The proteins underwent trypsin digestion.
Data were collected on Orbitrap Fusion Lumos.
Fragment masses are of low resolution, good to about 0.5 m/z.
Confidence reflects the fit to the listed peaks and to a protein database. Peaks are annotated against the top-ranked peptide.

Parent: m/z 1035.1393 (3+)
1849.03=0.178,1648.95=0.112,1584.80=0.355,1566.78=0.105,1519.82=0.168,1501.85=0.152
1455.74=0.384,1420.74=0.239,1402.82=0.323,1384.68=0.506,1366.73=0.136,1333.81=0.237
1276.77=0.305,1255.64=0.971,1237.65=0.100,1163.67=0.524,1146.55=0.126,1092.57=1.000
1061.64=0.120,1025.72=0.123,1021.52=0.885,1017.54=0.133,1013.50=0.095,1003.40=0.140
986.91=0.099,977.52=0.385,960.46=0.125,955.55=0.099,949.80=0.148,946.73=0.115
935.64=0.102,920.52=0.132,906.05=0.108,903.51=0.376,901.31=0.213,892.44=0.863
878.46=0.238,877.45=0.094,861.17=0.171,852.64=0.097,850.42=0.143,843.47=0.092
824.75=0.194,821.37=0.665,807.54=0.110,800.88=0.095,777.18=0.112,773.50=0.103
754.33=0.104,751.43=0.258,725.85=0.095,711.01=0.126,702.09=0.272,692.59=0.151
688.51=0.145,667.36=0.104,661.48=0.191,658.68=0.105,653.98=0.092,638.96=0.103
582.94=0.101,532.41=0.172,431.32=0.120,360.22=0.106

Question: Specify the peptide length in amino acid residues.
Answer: 32 residues long.

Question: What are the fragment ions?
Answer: 360.22 [y4], 431.32 [y5], 532.41 [y6], 638.96 [b14²⁺], 661.48 [y7], 667.36 [b15²⁺], 702.09 [b16-H2O²⁺], 711.01 [b16²⁺], 751.43 [b17-H2O²⁺], 807.54 [b9], 821.37 [y8], 878.46 [b10], 892.44 [y9], 960.46 [b11-NH3], 977.52 [b11], 1017.54 [b12-NH3], 1021.52 [y10], 1092.57 [y11], 1146.55 [b13-NH3], 1163.67 [b13], 1255.64 [y12], 1276.77 [b14], 1333.81 [b15], 1366.73 [y13-H2O], 1384.68 [y13], 1420.74 [b16], 1455.74 [y14], 1501.85 [b17-H2O], 1519.82 [b17], 1566.78 [y15-H2O], 1584.80 [y15], 1648.95 [b18], 1849.03 [b20]

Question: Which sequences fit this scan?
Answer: NGGIDGVHGAVGELGSVEAEYAEAC[Carbamidomethyl]ETAAGGR (high)

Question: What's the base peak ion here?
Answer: The annotation at m/z 1092.57 is y11, which stands for the last 11 residues (AEACETAAGGR), charge 1+.

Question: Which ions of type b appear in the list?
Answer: b9, b10, b11, b13, b14, b15, b16, b17, b18 and b20.